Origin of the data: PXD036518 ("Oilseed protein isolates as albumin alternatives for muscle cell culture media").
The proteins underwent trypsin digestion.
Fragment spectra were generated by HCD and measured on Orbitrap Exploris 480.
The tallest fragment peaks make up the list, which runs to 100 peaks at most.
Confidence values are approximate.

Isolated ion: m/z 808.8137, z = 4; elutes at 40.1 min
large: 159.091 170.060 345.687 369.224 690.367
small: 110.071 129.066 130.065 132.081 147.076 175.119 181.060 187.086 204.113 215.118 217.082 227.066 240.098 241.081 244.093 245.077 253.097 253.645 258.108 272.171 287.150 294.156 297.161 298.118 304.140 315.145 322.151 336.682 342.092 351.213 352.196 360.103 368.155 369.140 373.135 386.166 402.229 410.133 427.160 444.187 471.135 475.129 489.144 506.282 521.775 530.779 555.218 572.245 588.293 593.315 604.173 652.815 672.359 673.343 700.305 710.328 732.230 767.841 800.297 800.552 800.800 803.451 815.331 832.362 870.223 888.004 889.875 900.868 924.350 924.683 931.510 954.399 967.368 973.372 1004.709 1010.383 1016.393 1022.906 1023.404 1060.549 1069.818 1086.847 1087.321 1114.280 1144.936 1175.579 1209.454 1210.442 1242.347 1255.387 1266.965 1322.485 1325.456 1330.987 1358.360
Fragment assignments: 690.367 (y6) | 159.091 (immonium W) | 369.224 (y3) | 345.687 (y6++) | 298.118 (b2-NH3) | 315.145 (b2) | 245.077 (int. DE) | 110.071 (immonium H) | 803.451 (y7) | 240.098 (int. QE-H2O) | 593.315 (y5) | 253.645 (y4++) | 258.108 (int. QE) | 175.119 (y1) | 506.282 (y4) | 360.103 (int. DED) | 444.187 (b3) | 767.841 (y13++) | 217.082 (int. DE-CO) | 889.875 (y15++) | 710.328 (y12++) | 931.510 (y8) | 1266.965 (y21++) | 272.171 (y2) | 588.293 (y10++) | 652.815 (y11++) | 402.229 (y7++) | 373.135 (int. QDE) | 287.150 (a2) | 973.372 (y24+++) | 227.066 (int. DE-H2O) | 1060.549 (y9) | 832.362 (y14++) | 1322.485 (y22-NH3++) | 1144.936 (y19++) | 530.779 (y9++) | 368.155 (int. QEQ-H2O) | 673.343 (y6-NH3) | 1175.579 (y10) | 572.245 (b4) | 386.166 (int. QEQ) | 352.196 (y3-NH3) | 1330.987 (y22++) | 489.144 (int. DEDE) | 427.160 (b3-NH3) | 322.151 (int. PSH) | 815.331 (b6) | 342.092 (int. DED-H2O) | 700.305 (b5) | 304.140 (int. PSH-H2O) | 351.213 (y3-H2O) | 297.161 (y5++) | 521.775 (y9-H2O++) | 1209.454 (y20++) | 954.399 (y16++) | 475.129 (int. DEDD) | 336.682 (y6-H2O++) | 1325.456 (b10) | 244.093 (int. QD) | 555.218 (b4-NH3) | 672.359 (y6-H2O)
Best candidate: WQEQQDEDEDEDEDDEDEQIPSHPPR with a sodium ion in place of a proton (+21.982 Da) (unlocalised)
Probability: 0.90